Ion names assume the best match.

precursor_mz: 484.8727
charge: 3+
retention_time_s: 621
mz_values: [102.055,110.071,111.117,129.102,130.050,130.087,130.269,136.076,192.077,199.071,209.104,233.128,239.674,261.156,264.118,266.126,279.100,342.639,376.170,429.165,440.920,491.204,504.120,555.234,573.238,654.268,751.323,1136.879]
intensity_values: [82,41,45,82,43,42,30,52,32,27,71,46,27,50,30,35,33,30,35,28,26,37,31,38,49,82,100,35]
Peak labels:
  261.156 y2+
  491.204 y4+
  654.268 y5+
  751.323 y6+
  376.170 y6++
  209.104 b2+
  266.126 b3+
  573.238 b6+
  129.102 y1-H2O+
  130.087 y1-NH3+
  555.234 b6-H2O+
  342.639 b7-H2O++
  102.055 imm(E)
  110.071 imm(H)
  136.076 imm(Y)
Top candidate: AHGYGSEPYDDNK
Confidence: very strong
Elemental formula: C62H85N17O24; Calculated monoisotopic mass: 1451.5953 Da; Mass error: +0.6 ppm; Matched intensity: 66%; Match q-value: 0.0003; Order not fixed by the main ion series: A1-H2, Y4-S6, N12-K13

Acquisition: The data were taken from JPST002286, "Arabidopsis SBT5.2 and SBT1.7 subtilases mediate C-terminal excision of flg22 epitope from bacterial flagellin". Conditions of this sample: organism: Arabidopsis thaliana; strain: Columbia; material: native 2D gel piece of submerged culture medium; genotype: wild type; medium: B5 liquid medium with 1% sucrose; extract: in-gel Lys-C/trypsin digest; in-gel activity: highest active spot. Digest: trypsin. The mass spectrometer used was Q Exactive, with HCD as the fragmentation method.